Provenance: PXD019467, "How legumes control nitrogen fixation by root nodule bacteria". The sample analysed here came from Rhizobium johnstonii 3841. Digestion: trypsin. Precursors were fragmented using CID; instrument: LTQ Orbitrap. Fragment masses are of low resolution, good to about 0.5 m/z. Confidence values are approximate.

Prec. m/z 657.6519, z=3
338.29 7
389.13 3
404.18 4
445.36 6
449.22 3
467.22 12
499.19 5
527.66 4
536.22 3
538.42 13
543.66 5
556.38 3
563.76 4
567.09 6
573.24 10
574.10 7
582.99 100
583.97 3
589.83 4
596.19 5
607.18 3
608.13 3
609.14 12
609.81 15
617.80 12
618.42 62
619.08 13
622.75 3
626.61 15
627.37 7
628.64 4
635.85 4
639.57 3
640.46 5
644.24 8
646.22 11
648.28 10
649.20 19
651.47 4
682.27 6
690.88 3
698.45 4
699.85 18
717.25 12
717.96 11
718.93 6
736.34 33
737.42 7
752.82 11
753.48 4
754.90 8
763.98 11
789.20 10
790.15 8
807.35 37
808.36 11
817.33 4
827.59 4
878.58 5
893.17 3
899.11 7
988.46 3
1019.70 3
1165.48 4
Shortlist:
* MTVIQYAPDSQQAAEYR 0.99
Mods: none
Molecular formula: C85H131N23O29S
Calculated mass: 1969.9204 Da
Intensity explained: 56%
Bond coverage: 8 of 16
From protein: Nitrogenase iron protein (nifH, Q1M7Z2)
Residues: 226-242
Organism: Rhizobium johnstonii
Order taken from the database: M1-I4, P8-Q11, Q12-A13, Y16-R17
Ion assignments:
338.29 → y2
449.22 → y3-H2O
467.22 → y3
538.42 → y4
573.24 → b5
582.99 → y10++
617.80 → b11++
618.42 → y11++
699.85 → y12++
717.25 → b13++
736.34 → b6
752.82 → b14++
754.90 → y13-H2O++
763.98 → y13++
807.35 → b7
808.36 → b7 isotope
817.33 → b15++